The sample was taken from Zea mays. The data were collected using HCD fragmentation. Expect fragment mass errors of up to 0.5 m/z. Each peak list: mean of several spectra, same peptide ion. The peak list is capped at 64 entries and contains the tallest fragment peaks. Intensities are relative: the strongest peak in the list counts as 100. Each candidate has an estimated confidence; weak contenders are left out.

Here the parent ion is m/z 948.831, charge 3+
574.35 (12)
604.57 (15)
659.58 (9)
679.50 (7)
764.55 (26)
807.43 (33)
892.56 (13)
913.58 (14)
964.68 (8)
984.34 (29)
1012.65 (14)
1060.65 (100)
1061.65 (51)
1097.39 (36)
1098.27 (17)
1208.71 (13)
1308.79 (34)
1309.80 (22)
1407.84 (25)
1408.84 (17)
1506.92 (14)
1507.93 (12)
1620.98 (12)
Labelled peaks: {"764.55": "y7", "892.56": "y8", "1060.65": "y10", "1308.79": "y12", "1407.84": "y13", "1506.92": "y14", "984.34": "y18^2", "1097.39": "y20^2", "807.43": "y22^3", "604.57": "y11^2 or b12-H2O^2", "1061.65": "y10 iso1", "1309.80": "y12 iso1", "1408.84": "y13 iso1", "1507.93": "y14 iso1"}
Leading candidate: GAAPEPEPEPHLLVVTFPAQGHINPAR - 0.90
Formula: C129H198N36O37
Monoisotopic mass: 2843.4719 Da
Matched intensity: 80%
Cleavages seen: 9 of 26
Order not fixed by the main ion series: G1-E5, P6-E7, P8-E9, P10-L13, T16-F17, P18-A19, G21-R27